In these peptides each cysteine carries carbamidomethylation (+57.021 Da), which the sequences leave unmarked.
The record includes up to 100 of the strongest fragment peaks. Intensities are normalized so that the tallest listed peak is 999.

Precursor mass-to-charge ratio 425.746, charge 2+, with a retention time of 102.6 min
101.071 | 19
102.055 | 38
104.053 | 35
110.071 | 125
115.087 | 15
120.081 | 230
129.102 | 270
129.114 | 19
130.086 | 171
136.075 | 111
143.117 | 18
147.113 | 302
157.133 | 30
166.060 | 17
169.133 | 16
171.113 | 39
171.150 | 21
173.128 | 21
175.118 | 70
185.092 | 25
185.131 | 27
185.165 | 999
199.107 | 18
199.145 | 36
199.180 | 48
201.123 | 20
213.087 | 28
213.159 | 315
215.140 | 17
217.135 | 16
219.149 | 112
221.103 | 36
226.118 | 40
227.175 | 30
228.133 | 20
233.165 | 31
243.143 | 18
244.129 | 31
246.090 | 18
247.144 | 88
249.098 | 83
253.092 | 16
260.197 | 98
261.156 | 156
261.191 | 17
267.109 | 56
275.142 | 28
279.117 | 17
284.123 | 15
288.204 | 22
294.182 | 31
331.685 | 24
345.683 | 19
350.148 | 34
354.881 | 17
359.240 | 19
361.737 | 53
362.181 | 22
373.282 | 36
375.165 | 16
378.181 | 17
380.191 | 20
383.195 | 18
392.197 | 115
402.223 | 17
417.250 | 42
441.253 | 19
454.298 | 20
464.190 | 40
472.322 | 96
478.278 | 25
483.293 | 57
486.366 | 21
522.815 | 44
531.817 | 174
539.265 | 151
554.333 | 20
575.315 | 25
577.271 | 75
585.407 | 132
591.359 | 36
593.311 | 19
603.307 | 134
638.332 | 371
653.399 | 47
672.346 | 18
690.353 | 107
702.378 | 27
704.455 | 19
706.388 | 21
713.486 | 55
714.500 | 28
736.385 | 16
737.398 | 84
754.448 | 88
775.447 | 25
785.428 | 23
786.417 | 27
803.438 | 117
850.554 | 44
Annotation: [(147.11, "y1 +K"), (261.16, "y2 +N"), (392.20, "y3 +M"), (539.27, "y4 +F"), (638.33, "y5 +V"), (737.40, "y6 +V"), (213.16, "b2 +LV"), (129.10, "y1-H2O"), (130.09, "y1-NH3"), (243.14, "y2-H2O"), (244.13, "y2-NH3"), (375.17, "y3-NH3"), (185.17, "a2"), (171.15, "internal VV-CO"), (199.15, "internal VV"), (219.15, "internal VF-CO"), (246.09, "internal MN"), (247.14, "internal VF"), (279.12, "internal FM"), (378.18, "internal VFM"), (104.05, "M immonium"), (120.08, "F immonium")]
Call: LVVFMNK
How sure: very strong, 99%
Alternative assignments: -
Modifications: none
Elemental formula: C40H67N9O9S
Calculated monoisotopic mass: 849.4782 Da
Matched intensity: 53%
Cleavages seen: 6 of 6
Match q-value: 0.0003
Neutral mass: 849.477 Da
Stretches of unproven order: none
Likely co-fragmented peptide: VLPDHNLLLIK/3 at m/z 425.60, with y2 260.20, y3 373.28, y4 486.37, y6 713.49, y7 850.55

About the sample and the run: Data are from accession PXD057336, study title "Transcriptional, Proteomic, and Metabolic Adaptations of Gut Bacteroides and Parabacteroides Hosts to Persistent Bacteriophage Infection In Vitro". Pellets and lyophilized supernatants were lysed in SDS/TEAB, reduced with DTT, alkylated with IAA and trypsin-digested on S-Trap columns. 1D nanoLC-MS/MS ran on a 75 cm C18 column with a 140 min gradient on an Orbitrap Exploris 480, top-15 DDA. enzyme=trypsin. The mass spectrometer used was Orbitrap Exploris 480, with HCD as the fragmentation method.